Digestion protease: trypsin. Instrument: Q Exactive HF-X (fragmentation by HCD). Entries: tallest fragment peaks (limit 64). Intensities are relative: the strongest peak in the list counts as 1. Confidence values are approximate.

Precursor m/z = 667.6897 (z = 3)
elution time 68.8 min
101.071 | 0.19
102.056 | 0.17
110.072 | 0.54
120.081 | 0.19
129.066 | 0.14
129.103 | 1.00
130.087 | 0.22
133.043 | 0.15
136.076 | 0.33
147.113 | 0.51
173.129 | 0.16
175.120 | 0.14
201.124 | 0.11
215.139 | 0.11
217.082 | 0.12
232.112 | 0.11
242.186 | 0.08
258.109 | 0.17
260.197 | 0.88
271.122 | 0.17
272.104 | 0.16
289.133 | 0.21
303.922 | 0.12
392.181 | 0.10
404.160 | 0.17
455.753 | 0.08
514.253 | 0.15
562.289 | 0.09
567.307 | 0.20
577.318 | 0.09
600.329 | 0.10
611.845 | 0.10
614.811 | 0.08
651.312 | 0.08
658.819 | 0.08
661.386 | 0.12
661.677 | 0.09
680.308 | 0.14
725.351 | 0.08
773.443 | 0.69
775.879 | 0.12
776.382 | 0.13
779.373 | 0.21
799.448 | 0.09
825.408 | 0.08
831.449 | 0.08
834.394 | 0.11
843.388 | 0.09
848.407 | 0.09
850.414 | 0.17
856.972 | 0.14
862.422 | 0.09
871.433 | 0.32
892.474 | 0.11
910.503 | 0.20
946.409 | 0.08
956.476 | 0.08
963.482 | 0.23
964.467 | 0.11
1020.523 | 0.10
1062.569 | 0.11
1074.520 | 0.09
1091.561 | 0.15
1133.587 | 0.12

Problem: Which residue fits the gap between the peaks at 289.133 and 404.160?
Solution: Gap of 115.027 observed, consistent with residue mass 115.027 for aspartate (D).

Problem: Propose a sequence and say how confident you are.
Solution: C[+57.0215]KDYIVALQHPVTTDIK [very high]

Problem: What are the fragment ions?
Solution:
147.11: y1
260.20: y2
577.32: y5
773.44: y7
910.50: y8
455.75: y8++
611.85: y11++
661.39: y12++
799.45: y14++
856.97: y15++
289.13: b2
404.16: b3
680.31: b5
779.37: b6
850.41: b7
1091.56: b9
614.81: b10++
871.43: b15++
129.10: y1-H2O
130.09: y1-NH3
242.19: y2-H2O
271.12: b2-H2O
272.10: b2-NH3
1074.52: b9-NH3
862.42: b15-H2O++
133.04: a1
661.68: precursor-H2O+++
173.13: int. VT-CO
201.12: int. VT
217.08: int. TD
392.18: int. DYI
514.25: int. PVTTD
101.07: imm(Q)
110.07: imm(H)
136.08: imm(Y)

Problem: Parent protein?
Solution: Bifunctional UDP-N-acetylglucosamine 2-epimerase/N-acetylmannosamine kinase (Gne, Q91WG8), residues 211 to 227.

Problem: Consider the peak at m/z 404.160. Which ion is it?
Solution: What appears at m/z 404.160 is b3, namely the first 3 residues (CKD), charge 1+.

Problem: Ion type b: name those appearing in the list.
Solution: b2, b3, b5, b6, b7, b9, b10 and b15.

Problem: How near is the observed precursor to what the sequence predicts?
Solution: The computed m/z is 667.6873; the error is therefore +3.6 ppm.